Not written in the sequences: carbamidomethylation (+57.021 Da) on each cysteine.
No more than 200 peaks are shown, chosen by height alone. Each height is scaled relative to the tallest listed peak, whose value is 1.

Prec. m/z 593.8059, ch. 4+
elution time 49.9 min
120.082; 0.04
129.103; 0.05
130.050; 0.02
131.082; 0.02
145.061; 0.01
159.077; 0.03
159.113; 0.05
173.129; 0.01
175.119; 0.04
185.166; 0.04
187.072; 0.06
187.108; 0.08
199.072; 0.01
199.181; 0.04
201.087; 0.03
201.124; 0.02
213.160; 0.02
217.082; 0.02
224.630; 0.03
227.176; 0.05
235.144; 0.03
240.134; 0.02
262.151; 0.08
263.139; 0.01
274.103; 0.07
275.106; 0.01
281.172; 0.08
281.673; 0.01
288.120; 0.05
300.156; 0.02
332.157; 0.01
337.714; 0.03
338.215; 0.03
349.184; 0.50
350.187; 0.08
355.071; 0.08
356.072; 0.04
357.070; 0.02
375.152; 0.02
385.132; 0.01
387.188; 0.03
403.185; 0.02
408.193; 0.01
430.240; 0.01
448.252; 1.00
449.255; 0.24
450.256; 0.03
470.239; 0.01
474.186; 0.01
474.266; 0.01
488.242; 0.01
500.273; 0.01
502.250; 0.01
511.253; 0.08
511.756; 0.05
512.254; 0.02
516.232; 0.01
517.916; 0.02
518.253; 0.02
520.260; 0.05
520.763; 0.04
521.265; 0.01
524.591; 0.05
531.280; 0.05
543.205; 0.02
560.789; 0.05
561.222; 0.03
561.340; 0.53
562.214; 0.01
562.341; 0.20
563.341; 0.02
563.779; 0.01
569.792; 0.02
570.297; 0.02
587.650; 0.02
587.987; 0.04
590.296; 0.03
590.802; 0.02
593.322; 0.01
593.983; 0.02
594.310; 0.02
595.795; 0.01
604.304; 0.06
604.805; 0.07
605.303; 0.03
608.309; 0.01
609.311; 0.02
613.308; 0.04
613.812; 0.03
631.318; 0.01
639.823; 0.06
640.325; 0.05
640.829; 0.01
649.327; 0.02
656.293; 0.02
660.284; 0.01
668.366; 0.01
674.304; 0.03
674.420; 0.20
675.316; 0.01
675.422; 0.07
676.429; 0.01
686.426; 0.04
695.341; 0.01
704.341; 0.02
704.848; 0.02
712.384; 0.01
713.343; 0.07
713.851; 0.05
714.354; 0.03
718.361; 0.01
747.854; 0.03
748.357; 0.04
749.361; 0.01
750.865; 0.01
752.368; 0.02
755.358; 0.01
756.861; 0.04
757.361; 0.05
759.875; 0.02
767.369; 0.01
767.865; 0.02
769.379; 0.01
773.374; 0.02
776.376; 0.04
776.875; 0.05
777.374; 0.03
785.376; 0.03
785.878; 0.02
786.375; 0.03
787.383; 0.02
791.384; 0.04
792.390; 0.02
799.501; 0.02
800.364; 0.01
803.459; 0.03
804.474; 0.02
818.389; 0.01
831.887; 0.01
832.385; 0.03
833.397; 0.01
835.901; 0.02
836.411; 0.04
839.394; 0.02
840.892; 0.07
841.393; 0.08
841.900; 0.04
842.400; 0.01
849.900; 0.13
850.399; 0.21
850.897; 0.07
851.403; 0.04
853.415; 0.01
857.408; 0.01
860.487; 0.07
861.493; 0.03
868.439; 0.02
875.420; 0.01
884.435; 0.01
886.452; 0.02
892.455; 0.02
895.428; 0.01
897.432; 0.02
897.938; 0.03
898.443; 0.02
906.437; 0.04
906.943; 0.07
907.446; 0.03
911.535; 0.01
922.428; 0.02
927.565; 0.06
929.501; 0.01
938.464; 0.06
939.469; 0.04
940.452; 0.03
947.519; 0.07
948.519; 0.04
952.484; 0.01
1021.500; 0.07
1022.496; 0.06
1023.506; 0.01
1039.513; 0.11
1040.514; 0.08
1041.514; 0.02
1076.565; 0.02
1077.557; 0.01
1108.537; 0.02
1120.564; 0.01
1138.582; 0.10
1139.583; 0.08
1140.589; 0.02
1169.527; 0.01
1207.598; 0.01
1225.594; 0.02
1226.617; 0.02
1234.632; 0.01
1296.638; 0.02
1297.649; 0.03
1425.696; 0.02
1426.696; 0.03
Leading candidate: VSSEKPYFTVSAESGELLVSSR - 99%
PTMs: none; Molecular formula: C104H166N26O37; Theoretical neutral mass: 2371.1907 Da; Residues the ladder does not order: V1-S2, S3-E4, P6-F8
Labelled peaks:
ion	m/z
y4	448.252
y5	561.340
y3	349.184
y4 13C	449.255
b16^2 13C	850.399
y6	674.420
y5 13C	562.341
b16^2	849.900
b9	1039.513
b10	1138.582
b16-17^2	841.393
y2	262.151
y3 13C	350.187
b2	187.108
b9-18^2	511.253
b10 13C	1139.583
y5^2	281.172
b9 13C	1040.514
b16-18^2	840.892
b17^2 13C	906.943
b16^2 13C2	850.897
y8	860.487
b11-18^2 13C	604.805
internal ESG	274.103
b9-18	1021.500
y9	947.519
y6 13C	675.422
b13^2	713.343
b11-18^2	604.304
internal GE	187.072
b8	938.464
b9-18 13C	1022.496
b12-18^2	639.823
b9-18^2 13C	511.756
internal SAE	288.120
b15-18^2 13C	776.875
b14^2 13C	757.361
internal LL	227.176
b10-18^2	560.789
b12-18^2 13C	640.325
b5	531.280
b9^2	520.260
a2	159.113
b11^2	613.308
b14-17^2	748.357
b15-18^2	776.376
internal LL-28	199.181
b8 13C	939.469
b14^2	756.861
b16^2 13C3	851.403
internal LV-28	185.166
y9 13C	948.519
b16-17^2 13C	841.900
b17^2	906.437
Imm-F	120.082
y1	175.119
b9^2 13C	520.763
internal VSAE	387.188
internal SA	159.077
y6^2	337.714
y8 13C	861.493
b11-18^2 13C2	605.303
b15^2 13C2	786.375
y4 13C2	450.256
b12 13C	1297.649
b17^2 13C2	907.446
b13 13C	1426.696
b14-18^2	747.854
y7	803.459
y4^2	224.630
b15-18^2 13C2	777.374
internal AE	201.087
b15^2	785.376
b11^2 13C	613.812
b17-18^2 13C	897.938
y6^2 13C	338.215
b15^2 13C	785.878
b10 13C2	1140.589
b13-18^2	704.341
y10	1076.565
b10^2	569.792
b9 13C2	1041.514
y5 13C2	563.341
internal TV	201.124
b17-18^2	897.432
internal LV	213.160
b4	403.185
b13	1425.696
internal GEL	300.156
b10^2 13C	570.297
b12	1296.638
b17-18^2 13C2	898.443
internal SE	217.082
b13-18^2 13C	704.848
internal SAES	375.152
y12-17^2	609.311
internal SA-28	131.082
b9-18^2 13C2	512.254
b12-18^2 13C2	640.829
internal TV-28	173.129
y5^2 13C	281.673
y12	1234.632
internal PYFTVS	695.341
internal PYF	408.193
b9-18 13C2	1023.506
b16-17^2 13C2	842.400
b10-18	1120.564
internal SG	145.061
b11-18	1207.598
y6 13C2	676.429
internal PYFTV	608.309
internal ESG 13C	275.106
b9^2 13C2	521.265
y9^2	474.266
y9-18	929.501
y4-18	430.240
y3-17	332.157
internal SE-18	199.072

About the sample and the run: The sample material stems from Homo sapiens. Digestion enzyme: trypsin. The method of fragmentation was HCD.